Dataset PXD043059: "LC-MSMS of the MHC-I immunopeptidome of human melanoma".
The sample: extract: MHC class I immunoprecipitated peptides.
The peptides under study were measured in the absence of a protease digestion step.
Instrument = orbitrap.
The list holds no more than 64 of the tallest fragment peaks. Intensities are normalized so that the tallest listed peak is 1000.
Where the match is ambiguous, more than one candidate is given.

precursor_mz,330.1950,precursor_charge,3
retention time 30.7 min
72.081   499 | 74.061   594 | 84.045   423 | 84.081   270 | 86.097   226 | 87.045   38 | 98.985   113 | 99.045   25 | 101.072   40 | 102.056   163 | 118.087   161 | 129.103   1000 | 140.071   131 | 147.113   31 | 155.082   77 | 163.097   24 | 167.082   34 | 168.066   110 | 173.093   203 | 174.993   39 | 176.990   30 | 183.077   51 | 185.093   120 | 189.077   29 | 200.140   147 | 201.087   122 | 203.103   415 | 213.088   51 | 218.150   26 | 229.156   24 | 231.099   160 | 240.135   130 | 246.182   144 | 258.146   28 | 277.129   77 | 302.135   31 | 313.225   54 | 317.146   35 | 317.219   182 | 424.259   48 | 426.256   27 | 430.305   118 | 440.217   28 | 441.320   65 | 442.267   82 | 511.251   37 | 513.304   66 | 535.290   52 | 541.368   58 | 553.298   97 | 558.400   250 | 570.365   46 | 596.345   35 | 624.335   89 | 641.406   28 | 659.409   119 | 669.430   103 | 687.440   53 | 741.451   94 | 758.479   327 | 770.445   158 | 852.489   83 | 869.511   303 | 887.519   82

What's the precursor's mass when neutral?
Multiplying (m/z − 1.00728) by 3 gives a neutral mass of 987.563 Da.

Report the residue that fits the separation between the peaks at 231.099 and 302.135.
It works out to 71.036, which fits alanine (A) (residue mass 71.037).

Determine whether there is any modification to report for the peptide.
Negative.

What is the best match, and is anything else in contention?
TEAEKIAKV
ID confidence: 99%
Other possibilities: nothing close

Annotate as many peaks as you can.
74.061,a(1)+
72.081,imm(V)
84.045,imm(E-H2O)
203.103,a(2)+
758.479,y(7)+
869.511,y(8)-H2O+
84.081,imm(K-NH3)
558.400,y(5)+
86.097,imm(L/I)
173.093,int(EA-CO)
317.219,y(3)+
102.056,imm(E)
118.087,y(1)+
231.099,b(2)+
200.140,int(AK)
246.182,y(2)+
240.135,int(EK-H2O)
201.087,int(EA)
430.305,y(4)+
669.430,y(6)-H2O+
741.451,y(7)-NH3+
887.519,y(8)+
442.267,int(AEKI)
441.320,int(KIAK)
541.368,y(5)-NH3+
313.225,int(KIA)
687.440,y(6)+
183.077,int(EA-H2O)
213.088,b(2)-H2O+
302.135,b(3)+
258.146,int(EK)
229.156,y(2)-NH3+

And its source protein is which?
A-kinase anchor protein 11 (AKAP11, Q9UKA4), residues 1269 to 1277.

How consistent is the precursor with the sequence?
From the calculated m/z, 330.1940, an error of +3.1 ppm follows.

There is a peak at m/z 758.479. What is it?
The signal at m/z 758.479 corresponds to y(7)+, namely the last 7 residues (AEKIAKV), charge 1+.